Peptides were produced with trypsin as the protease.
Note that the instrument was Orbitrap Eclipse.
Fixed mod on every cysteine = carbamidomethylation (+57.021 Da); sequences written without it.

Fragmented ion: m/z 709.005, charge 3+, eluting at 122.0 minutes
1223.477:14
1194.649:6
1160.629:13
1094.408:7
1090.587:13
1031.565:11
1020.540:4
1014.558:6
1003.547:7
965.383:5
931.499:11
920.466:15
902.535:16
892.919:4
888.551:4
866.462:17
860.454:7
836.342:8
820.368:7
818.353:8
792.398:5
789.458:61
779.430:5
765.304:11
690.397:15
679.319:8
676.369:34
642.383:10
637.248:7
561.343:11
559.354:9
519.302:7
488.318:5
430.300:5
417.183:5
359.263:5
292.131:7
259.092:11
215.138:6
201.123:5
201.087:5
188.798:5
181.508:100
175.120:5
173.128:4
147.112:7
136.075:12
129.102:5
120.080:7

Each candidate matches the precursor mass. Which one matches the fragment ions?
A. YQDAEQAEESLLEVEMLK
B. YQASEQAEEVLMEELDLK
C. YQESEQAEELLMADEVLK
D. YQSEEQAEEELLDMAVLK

Result: D, YQSEEQAEEELLDMAVLK. How many b and y ions does each candidate match? 2 for A, 2 for B, 10 for C and 16 for D.

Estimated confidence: 99%
What each peak is: 129.10 y_1-H2O, 136.08 imm Y, 147.11 y_1, 201.09 int(AE), 259.09 int(EE), 292.13 b_2, 359.26 y_3, 417.18 int(DMAV), 430.30 y_4, 561.34 y_5, 637.25 b_5, 676.37 y_6, 765.30 b_6, 789.46 y_7, 836.34 b_7, 902.54 y_8, 965.38 b_8, 1014.56 y_9-NH3, 1031.57 y_9, 1094.41 b_9, 1160.63 y_10, 1223.48 b_10